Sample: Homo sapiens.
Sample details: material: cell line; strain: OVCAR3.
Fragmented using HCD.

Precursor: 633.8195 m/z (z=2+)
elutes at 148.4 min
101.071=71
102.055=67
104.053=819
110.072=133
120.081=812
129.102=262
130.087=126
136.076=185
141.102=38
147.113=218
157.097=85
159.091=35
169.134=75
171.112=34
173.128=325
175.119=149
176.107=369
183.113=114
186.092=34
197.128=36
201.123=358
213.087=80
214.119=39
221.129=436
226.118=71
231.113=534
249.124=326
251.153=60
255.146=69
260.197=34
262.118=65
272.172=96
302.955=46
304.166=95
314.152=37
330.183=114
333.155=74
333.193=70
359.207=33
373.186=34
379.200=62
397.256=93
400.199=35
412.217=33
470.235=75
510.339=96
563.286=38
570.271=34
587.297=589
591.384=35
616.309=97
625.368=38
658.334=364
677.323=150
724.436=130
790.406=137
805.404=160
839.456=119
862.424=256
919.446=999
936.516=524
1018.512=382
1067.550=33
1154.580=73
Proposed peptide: FTVGGFAPMSPR [near certain]
Chemical formula: C58H87N15O15S | Precursor mass error: +1.4 ppm | Bond coverage: 9 of 11
Fragment ions:
104.053 → M immonium
120.081 → F immonium
129.102 → internal VG-CO
157.097 → internal VG
173.128 → internal TV-CO
175.119 → y1
183.113 → internal TV-H2O
201.123 → internal TV
214.119 → internal VGG
221.129 → a2
231.113 → b2-H2O
249.124 → b2
255.146 → y2-NH3
262.118 → internal GGF
272.172 → y2
330.183 → b3-H2O
333.155 → internal GGFA
359.207 → y3
373.186 → internal GFAP
570.271 → y5-NH3
587.297 → y5
658.334 → y6
805.404 → y7
862.424 → y8
919.446 → y9
1018.512 → y10